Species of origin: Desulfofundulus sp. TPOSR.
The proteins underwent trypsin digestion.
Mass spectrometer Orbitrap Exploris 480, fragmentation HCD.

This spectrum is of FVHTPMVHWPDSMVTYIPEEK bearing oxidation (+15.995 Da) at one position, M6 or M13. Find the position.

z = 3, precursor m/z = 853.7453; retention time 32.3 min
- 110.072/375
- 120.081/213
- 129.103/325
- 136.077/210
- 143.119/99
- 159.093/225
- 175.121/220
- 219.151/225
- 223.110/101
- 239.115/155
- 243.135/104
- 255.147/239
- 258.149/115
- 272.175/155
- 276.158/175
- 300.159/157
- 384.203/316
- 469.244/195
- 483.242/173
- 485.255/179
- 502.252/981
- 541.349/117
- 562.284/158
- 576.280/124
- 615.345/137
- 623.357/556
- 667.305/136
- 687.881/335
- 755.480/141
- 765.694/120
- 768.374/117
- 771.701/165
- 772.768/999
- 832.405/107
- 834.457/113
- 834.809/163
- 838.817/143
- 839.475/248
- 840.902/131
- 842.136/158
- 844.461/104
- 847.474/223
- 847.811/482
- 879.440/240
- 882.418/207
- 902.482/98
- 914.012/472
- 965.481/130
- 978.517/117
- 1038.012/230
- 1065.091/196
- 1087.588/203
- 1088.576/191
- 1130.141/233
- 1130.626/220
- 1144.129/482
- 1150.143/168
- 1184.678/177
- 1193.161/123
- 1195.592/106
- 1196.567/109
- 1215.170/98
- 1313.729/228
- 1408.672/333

The site is M6: FVHTPM[+15.9949]VHWPDSMVTYIPEEK. Judged by b8²⁺ at 483.242, b8 at 965.481 and y12 at 1408.672, the fit is to M6 and not to M13.

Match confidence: very strong, 99%
Interpreted peaks: y4 (502.252) | immonium H (110.072) | y12 (1408.672) | y1-H2O (129.103) | b3 (384.203) | y7 (879.440) | y17²⁺ (1038.012) | immonium W (159.093) | a2 (219.151) | immonium F (120.081) | immonium Y (136.077) | b15-H2O²⁺ (882.418) | b4 (485.255) | y2 (276.158) | b8²⁺ (483.242) | y19³⁺ (771.701) | y5 (615.345) | PM[+15.9949]VHW internal (667.305) | b14²⁺ (840.902) | b8 (965.481) | b9²⁺ (576.280) | y8 (978.517) | y2-H2O (258.149) | y10 (1196.567) | b4²⁺ (243.135)
Probable second peptide in the scan: IEGIYRPILEENGYRTLGVIPR [z=3] - y1 (175.121) | y2 (272.175) | b3 (300.159) | y5 (541.349) | y7 (755.480) | b10 (1184.678)